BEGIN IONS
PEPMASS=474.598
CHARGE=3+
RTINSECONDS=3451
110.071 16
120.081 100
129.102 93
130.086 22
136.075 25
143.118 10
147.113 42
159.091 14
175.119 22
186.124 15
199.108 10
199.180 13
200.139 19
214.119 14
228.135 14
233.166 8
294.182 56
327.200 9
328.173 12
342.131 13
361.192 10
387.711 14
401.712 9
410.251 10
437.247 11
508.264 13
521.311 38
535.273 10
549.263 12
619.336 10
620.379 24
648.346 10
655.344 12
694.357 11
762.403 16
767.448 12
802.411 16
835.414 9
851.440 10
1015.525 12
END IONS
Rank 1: GKKPEDFVNIFK (0.99)
Share of listed intensity explained: 67% | Bonds covered: 7 of 11 | Organism: Toxoplasma gondii | Observed mass: 1420.772 Da | Residues whose order the peaks leave open: G1-K2, K3-D6
Peak labels: 120.081: imm(F), 129.102: y1-H2O, 130.086: y1-NH3, 147.113: y1, 186.124: b2, 200.139: NI-CO internal, 214.119: VN internal, 228.135: NI internal, 294.182: y2, 328.173: b6++, 342.131: PED internal, 401.712: b7++, 508.264: b9++, 521.311: y4, 620.379: y5, 655.344: b6, 767.448: y6, 802.411: b7, 1015.525: b9

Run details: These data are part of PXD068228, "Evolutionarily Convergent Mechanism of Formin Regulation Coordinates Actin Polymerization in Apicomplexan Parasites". Sample species: Toxoplasma gondii ME49. The protease used was trypsin. Mass spectrometer used: Orbitrap Eclipse.